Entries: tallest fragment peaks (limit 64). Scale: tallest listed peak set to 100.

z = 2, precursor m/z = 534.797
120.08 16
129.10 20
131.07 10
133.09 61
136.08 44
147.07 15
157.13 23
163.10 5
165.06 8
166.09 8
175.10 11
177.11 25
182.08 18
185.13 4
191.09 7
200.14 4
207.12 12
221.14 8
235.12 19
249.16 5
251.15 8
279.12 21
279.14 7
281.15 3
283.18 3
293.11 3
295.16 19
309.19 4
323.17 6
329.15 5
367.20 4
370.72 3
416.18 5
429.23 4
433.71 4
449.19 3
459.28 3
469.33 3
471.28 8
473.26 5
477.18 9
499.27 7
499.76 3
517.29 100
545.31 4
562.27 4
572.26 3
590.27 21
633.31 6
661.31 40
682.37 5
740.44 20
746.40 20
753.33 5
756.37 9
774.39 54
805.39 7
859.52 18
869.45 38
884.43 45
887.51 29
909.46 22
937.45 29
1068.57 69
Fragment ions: 182.08 (y1 +Y), 329.15 (y2 +F), 756.37 (y6), 869.45 (y7 +I), 499.27 (y8^2 +K), 200.14 (b2 +AK), 469.33 (b4 +IR), 740.44 (b7 +VGD), 370.72 (b7^2), 887.51 (b8 +F), 859.52 (a8), 120.08 (imm F), 136.08 (imm Y)
First choice: AKIRVGDFY (confidence 99%)
Elemental formula: C50H77N13O13; Matched intensity: 21%; From protein: Bromodomain adjacent to zinc finger domain protein 2B (BAZ2B, Q9UIF8); Position in protein: 807-815; Observed mass: 1067.579 Da; Order not shown by the fragments: V5-D7
Probably co-isolated: ALSDHHIYL/2 at m/z 534.78, with 185.13 (b2), 295.16 (y2), 545.31 (y4), 661.31 (b6), 682.37 (y5), 774.39 (b7), 884.43 (y7), 937.45 (b8)

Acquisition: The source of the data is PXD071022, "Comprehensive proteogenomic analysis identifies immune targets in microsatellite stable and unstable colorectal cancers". The material is from Homo sapiens. Conditions of this sample: material: primary tumor tissue (colon); clinical group: colorectal adenocarcinoma; extract: HLA class I peptides (W6/32 immunoprecipitation). Undigested sample; no protease applied. Which instrument? Orbitrap Ascend.